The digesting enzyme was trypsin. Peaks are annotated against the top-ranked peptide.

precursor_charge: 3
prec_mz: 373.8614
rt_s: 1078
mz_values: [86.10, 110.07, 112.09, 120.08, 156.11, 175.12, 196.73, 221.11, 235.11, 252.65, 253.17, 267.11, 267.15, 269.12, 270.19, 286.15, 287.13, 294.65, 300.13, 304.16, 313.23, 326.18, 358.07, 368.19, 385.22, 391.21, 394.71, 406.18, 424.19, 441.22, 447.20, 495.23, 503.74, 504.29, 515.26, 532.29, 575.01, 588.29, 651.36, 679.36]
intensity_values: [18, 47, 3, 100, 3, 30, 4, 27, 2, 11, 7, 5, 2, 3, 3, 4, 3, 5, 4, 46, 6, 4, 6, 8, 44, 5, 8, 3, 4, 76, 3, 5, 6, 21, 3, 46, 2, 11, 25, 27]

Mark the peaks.
175.12  y_1
304.16  y_2
441.22  y_3
221.11  y_3++
588.29  y_4
294.65  y_4++
503.74  y_7++
270.19  b_2
385.22  b_3
532.29  b_4
679.36  b_5
286.15  y_2-H2O
287.13  y_2-NH3
424.19  y_3-NH3
495.23  y_7-NH3++
253.17  b_2-NH3
515.26  b_4-NH3
504.29  a_4
651.36  a_5
267.11  internal HE
86.10  imm(L/I)
110.07  imm(H)
112.09  imm(R-NH3)
120.08  imm(F)

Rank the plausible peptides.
{"IRDFFHER": 0.99}

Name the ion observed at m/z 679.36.
The signal at m/z 679.36 is annotated b_5: the first 5 residues (IRDFF), charge 1+.